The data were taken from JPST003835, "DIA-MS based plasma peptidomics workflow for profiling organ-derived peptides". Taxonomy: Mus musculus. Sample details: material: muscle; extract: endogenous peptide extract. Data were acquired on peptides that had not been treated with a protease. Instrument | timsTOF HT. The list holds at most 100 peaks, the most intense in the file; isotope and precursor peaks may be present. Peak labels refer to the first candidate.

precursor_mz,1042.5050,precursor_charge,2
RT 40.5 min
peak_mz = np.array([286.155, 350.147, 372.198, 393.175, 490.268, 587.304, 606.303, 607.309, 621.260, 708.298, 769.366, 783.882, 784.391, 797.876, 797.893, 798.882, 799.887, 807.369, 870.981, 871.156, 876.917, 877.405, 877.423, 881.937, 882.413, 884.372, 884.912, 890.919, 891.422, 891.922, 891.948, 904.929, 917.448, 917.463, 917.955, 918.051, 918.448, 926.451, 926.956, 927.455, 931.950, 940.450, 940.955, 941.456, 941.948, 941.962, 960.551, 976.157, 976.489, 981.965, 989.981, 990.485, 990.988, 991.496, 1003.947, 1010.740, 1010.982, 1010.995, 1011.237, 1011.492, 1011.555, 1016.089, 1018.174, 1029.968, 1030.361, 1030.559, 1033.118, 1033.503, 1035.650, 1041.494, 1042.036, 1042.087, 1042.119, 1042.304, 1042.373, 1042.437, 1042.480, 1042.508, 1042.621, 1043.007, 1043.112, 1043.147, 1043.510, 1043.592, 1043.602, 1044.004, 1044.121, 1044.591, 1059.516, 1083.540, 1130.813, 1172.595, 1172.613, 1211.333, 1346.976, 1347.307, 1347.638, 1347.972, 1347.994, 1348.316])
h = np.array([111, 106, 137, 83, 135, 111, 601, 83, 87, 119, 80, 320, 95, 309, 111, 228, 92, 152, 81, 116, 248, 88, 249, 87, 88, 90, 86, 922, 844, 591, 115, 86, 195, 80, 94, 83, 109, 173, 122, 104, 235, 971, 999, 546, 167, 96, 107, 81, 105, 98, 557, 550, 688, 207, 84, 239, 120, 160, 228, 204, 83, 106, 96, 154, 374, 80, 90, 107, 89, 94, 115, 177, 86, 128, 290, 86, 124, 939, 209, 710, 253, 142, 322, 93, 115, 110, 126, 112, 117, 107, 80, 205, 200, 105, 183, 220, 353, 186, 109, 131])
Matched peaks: 490.268 -> y4 | 372.198 -> b4 | 606.303 -> b6 | 917.448 -> b9 | 1059.516 -> b11 | 1172.613 -> b12 | 797.876 -> b16^2 | 890.919 -> b17^2 | 940.450 -> b18^2 | 989.981 -> b19^2 | 807.369 -> y7-18 | 926.451 -> y17-17^2 | 882.413 -> b17-17^2 | 931.950 -> b18-17^2 | 1033.503 -> prec-18^2 | 1042.508 -> prec^2 | 607.309 -> b6+i | 891.422 -> b17^2+i | 891.922 -> b17^2+2i | 926.956 -> y17-17^2+i | 927.455 -> y17-17^2+2i | 940.955 -> b18^2+i | 941.456 -> b18^2+2i | 941.962 -> b18^2+3i | 990.485 -> b19^2+i | 990.988 -> b19^2+2i | 991.496 -> b19^2+3i | 1043.007 -> prec^2+i | 1043.510 -> prec^2+2i | 1044.004 -> prec^2+3i
Candidate: ASGRAYPDVAALSDGYWVVS (prob. 0.99)
Mods: none
Elemental formula: C94H138N24O30
Calculated monoisotopic mass: 2083.0011 Da
Share of listed intensity explained: 55%
Bonds covered: 9 of 19
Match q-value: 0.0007
Precursor neutral mass: 2082.995 Da